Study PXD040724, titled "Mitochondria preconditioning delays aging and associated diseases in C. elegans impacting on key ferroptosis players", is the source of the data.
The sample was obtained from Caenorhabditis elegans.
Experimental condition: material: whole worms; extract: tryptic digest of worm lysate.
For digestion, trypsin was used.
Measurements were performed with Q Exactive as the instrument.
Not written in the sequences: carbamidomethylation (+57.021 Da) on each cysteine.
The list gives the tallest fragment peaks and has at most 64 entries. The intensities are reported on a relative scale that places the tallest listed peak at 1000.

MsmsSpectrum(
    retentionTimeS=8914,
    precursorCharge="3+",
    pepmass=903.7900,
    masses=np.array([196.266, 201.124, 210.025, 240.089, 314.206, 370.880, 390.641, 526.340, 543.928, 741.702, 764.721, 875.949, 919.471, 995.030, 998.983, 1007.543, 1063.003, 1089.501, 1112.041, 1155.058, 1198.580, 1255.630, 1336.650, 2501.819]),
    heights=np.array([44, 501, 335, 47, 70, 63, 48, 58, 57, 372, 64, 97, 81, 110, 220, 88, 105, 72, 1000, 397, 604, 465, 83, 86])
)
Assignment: SILSSPQCSTSTRPFWLICEALR
Est. probability: 0.60
Other possibilities: none
Measured neutral mass: 2708.348 Da
Peak labels: 201.124 (b2), 314.206 (b3), 998.983 (y16(2+)), 1063.003 (y17(2+)), 1155.058 (y19(2+)), 1198.580 (y20(2+))